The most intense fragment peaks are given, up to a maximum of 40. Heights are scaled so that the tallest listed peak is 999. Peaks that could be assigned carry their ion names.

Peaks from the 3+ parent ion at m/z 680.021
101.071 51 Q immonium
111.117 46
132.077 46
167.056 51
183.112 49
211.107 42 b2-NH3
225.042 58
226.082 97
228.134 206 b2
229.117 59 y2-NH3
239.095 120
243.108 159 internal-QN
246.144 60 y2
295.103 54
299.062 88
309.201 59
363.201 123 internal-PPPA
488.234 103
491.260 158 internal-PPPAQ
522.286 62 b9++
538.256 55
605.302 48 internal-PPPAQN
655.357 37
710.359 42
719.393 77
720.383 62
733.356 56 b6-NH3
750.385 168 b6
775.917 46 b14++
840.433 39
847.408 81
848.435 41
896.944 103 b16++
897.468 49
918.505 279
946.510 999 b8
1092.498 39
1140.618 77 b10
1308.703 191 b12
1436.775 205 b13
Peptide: VQEKQHPVPPPAQNQNQV
Chance of being right: 0.99
Chemical formula: C88H140N28O28; Monoisotopic mass: 2037.0392 Da; Matched intensity: 64%; Bonds covered: 9 of 17; Protein's organism: Homo sapiens; Measured neutral mass: 2037.041 Da

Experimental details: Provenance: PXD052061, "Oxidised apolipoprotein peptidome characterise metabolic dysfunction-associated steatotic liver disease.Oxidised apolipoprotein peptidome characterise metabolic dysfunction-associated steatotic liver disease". The origin of the sample is Homo sapiens. The sample: material: serum. The peptides were not produced by a protease digestion step. Which instrument? Q Exactive.